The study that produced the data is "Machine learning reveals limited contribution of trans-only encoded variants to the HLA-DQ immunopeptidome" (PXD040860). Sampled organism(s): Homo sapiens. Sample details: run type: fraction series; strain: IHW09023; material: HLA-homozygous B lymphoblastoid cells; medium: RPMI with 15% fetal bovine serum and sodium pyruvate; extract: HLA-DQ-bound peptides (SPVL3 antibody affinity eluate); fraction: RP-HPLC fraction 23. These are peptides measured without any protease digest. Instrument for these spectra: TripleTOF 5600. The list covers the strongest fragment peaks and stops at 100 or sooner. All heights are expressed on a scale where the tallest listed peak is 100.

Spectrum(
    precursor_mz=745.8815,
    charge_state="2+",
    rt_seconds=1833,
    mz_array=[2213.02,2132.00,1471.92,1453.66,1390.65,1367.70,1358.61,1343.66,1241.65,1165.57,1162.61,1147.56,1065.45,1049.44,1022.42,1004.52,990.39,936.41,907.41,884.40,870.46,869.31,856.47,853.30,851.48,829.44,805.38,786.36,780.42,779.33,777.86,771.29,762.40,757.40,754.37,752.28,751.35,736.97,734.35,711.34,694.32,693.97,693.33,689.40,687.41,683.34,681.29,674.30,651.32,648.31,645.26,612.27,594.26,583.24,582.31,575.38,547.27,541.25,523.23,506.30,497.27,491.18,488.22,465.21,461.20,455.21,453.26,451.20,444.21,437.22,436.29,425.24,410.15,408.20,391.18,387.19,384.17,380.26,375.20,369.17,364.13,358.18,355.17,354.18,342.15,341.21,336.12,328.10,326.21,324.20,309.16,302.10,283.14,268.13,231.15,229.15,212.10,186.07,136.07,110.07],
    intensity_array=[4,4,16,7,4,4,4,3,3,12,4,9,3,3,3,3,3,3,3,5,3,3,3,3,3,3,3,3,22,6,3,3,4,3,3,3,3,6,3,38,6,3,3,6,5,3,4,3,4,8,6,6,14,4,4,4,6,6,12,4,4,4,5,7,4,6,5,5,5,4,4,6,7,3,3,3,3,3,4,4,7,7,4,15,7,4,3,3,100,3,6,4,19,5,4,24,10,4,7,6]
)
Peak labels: 229.15 (y2 +PL), 326.21 (y3 +P), 683.34 (y6 +DEI), 780.42 (y7 +P), 541.25 (b5), 612.27 (b6 +A), 711.34 (b7 +V), 1165.57 (b11), 762.40 (y7-H2O), 1343.66 (y13-H2O), 523.23 (b5-H2O), 594.26 (b6-H2O), 693.33 (b7-H2O), 694.32 (b7-NH3), 1147.56 (b11-H2O), 283.14 (int. PNA), 354.18 (int. PNAA), 453.26 (int. PNAAV), 455.21 (int. PDEI)
Rank 1: EEPNAAVPDEIPPL, probability 90%
Modifications: none
Formula: C66H103N15O24
Precursor mass error: +12.3 ppm
Bond coverage: 6 of 13
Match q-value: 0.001
Taxon: Homo sapiens
Measured neutral mass: 1489.748 Da